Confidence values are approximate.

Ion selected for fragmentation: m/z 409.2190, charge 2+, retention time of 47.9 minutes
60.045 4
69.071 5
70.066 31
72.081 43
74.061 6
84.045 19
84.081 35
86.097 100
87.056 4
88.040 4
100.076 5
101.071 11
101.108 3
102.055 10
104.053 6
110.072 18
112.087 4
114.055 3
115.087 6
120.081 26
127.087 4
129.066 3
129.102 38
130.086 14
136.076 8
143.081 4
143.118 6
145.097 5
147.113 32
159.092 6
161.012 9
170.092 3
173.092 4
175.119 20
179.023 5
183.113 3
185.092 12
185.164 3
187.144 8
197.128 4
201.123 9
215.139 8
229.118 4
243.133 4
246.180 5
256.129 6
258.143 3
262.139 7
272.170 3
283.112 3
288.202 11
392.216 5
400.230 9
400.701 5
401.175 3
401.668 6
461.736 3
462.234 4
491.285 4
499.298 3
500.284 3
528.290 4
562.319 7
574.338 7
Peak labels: 147.11 -> y1, 262.14 -> y2, 229.12 -> b2, 129.10 -> y1-18, 130.09 -> y1-17, 201.12 -> a2, 400.70 -> precursor-17^2, 72.08 -> immonium V, 84.05 -> immonium E-18, 84.08 -> immonium K-17, 86.10 -> immonium L/I, 88.04 -> immonium D, 101.11 -> immonium K, 102.06 -> immonium E
Call: VEDVIDK
P(correct): 30%
Lower-ranked matches: VEDVLDK - 30%
Neutral mass: 816.423 Da

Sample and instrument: Organisms in this study: Homo sapiens and Mus musculus. The enzyme used for digestion was trypsin. Tandem mass spectra were obtained on Q Exactive.